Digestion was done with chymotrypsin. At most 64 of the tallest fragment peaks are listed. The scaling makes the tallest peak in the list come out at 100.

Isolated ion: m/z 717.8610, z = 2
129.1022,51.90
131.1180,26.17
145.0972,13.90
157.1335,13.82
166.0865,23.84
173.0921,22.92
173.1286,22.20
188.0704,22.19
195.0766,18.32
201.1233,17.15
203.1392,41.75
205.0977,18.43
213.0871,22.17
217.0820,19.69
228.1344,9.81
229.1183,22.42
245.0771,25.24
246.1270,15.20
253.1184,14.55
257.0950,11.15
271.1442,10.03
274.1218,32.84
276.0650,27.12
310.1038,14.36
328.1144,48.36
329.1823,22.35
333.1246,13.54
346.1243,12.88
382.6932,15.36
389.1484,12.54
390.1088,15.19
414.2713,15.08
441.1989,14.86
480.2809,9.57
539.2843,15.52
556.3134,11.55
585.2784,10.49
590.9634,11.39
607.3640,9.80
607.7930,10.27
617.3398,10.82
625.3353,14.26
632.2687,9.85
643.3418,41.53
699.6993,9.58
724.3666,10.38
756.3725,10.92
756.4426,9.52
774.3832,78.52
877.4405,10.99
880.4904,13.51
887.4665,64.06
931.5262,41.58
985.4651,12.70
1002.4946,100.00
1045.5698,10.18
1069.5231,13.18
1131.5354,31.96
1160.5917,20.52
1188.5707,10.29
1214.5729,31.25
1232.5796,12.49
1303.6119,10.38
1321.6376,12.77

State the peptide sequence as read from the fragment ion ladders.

The precursor at m/z 717.8610, charge 2+, has a neutral mass of 1433.707 Da.

b ions read from the N-terminal end; the starting point is a proton (1.007):
b ion 329.1823: +328.1750 = an open gap
b ion 556.3134: +227.1311 = a gap that may be A + R, or L/I + N, or Q + V (this step gives no order)
b ion 643.3418: +87.0284 = S
b ion 774.3832: +131.0414 = M
b ion 887.4665: +113.0833 = L/I
b ion 1002.4946: +115.0281 = D
b ion 1131.5354: +129.0408 = E
b ion 1232.5796: +101.0442 = T
b ion 1303.6119: +71.0323 = A
What is left from the last b ion to MH+ less water: 113.09 = L/I

The steps fix [gap 328.1750][gap 227.1311]SMLDETAL, where a mass stands for residues that they leave open. Read L as L or I.

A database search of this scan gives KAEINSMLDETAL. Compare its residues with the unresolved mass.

Gap 328.1750 -> KAE (328.175)
Gap 227.1311 -> IN (227.127)
Its calculated mass is 1433.707 Da, and the precursor gives 1433.707.

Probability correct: 99%
Matched peaks: 203.1392 [y2], 328.1144 [internal-DET-H2O], 329.1823 [b3], 333.1246 [internal-NSM], 346.1243 [internal-DET], 539.2843 [b5-NH3], 556.3134 [b5], 607.7930 [b11-H2O^2], 625.3353 [b6-H2O], 643.3418 [b6], 756.3725 [b7-H2O], 774.3832 [b7], 887.4665 [b8], 985.4651 [b9-NH3], 1002.4946 [b9], 1131.5354 [b10], 1214.5729 [b11-H2O], 1232.5796 [b11], 1303.6119 [b12]